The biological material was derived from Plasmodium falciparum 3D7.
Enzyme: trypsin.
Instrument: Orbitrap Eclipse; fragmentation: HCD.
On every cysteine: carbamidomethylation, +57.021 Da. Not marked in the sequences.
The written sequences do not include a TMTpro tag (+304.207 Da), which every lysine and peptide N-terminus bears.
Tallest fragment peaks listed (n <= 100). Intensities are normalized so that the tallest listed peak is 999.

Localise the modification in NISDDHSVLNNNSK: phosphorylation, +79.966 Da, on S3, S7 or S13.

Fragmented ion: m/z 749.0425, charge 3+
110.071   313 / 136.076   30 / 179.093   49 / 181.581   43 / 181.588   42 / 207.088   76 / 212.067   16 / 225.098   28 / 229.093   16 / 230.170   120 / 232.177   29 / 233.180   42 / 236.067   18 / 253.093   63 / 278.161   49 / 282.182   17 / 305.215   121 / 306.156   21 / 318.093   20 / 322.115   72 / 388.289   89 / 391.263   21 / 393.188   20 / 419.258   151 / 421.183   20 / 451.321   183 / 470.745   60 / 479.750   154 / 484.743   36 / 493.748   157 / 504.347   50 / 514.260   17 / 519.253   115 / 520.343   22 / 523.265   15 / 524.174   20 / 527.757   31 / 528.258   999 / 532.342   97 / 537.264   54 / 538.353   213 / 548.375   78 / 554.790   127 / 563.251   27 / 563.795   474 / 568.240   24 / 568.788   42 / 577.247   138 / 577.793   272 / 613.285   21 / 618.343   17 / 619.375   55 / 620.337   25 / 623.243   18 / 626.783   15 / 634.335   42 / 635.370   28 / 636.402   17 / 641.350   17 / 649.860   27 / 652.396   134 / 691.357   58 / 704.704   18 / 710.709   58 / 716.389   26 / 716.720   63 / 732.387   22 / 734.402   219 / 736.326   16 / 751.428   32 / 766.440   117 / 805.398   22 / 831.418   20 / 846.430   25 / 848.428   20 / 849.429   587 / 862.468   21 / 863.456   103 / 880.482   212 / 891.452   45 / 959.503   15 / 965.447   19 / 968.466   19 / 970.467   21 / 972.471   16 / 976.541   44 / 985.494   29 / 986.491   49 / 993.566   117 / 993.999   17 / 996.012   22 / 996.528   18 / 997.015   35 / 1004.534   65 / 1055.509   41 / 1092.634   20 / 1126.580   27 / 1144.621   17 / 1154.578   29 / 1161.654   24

What is seen for b6++ at 493.748, b4 at 734.402 and b5 at 849.429 fits S7 and does not fit S3. Evidence: y2 at 538.353, b7++ at 577.247 and y5 at 880.482. Fits S7. Does not fit S13. The position is S7, as in NISDDHS(+79.97)VLNNNSK.

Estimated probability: 99%
Peak labels:
451.321,y1
538.353,y2
652.396,y3
766.440,y4
880.482,y5
993.566,y6
1092.634,y7
419.258,b1
532.342,b2
619.375,b3
734.402,b4
849.429,b5
986.491,b6
493.748,b6++
577.247,b7++
626.783,b8++
520.343,y2-H2O
635.370,y3-NH3
862.468,y5-H2O
863.456,y5-NH3
976.541,y6-NH3
1161.654,y8-H3PO4
649.860,y9-H3PO4++
831.418,b5-H2O
484.743,b6-H2O++
1055.509,b7-H3PO4
528.258,b7-H3PO4++
568.240,b7-H2O++
1154.578,b8-H3PO4
577.793,b8-H3PO4++
634.335,b9-H3PO4++
691.357,b10-H3PO4++
805.398,b12-H3PO4++
391.263,a1
504.347,a2
716.389,precursor-H3PO4+++
225.098,internal DH-CO
229.093,internal NN
253.093,internal DH
318.093,internal SDD
110.071,H immonium
305.215,whole tag
716.720,precursor-H3PO4+++ 13C